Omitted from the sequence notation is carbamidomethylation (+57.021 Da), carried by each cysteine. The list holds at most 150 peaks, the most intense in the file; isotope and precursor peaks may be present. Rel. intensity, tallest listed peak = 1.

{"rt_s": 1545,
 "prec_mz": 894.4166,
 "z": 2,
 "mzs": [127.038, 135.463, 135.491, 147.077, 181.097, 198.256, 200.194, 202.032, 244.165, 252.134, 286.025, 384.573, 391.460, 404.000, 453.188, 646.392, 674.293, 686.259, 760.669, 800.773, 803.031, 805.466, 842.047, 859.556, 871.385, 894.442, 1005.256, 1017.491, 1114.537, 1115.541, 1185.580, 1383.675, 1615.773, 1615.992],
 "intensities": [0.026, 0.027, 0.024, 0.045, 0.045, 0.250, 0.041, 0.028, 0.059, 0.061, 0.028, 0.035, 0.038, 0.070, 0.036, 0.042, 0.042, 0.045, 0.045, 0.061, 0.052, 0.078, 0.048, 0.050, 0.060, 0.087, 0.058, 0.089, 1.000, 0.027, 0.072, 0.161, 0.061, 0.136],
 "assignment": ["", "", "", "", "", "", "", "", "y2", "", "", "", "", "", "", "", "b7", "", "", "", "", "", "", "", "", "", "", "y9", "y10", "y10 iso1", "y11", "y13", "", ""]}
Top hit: TSSEPTAPADEQQTTPK (fairly confident)
Modified residues: none | Theoretical neutral mass: 1786.8221 Da | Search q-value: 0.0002 | Organism: Schistosoma mansoni | Precursor neutral mass: 1786.819 Da | Residues whose order the peaks leave open: T1-E4, P5-T6, A9-T15, P16-K17

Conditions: Biological source: Schistosoma mansoni. Reanalysis of shotgun proteomics data from dissected esophageal fragments of adult Schistosoma mansoni worms, aimed at characterising esophageal gland proteins (such as MEG proteins) as potential vaccine antigens. The original design compared esophageal fragments with the posterior male body as a reference proteome. Recorded for this sample: material: esophageal fragment of adult worm; time: adult, 45 days after mouse infection. Proteins were digested with trypsin. Measured on Q Exactive HF.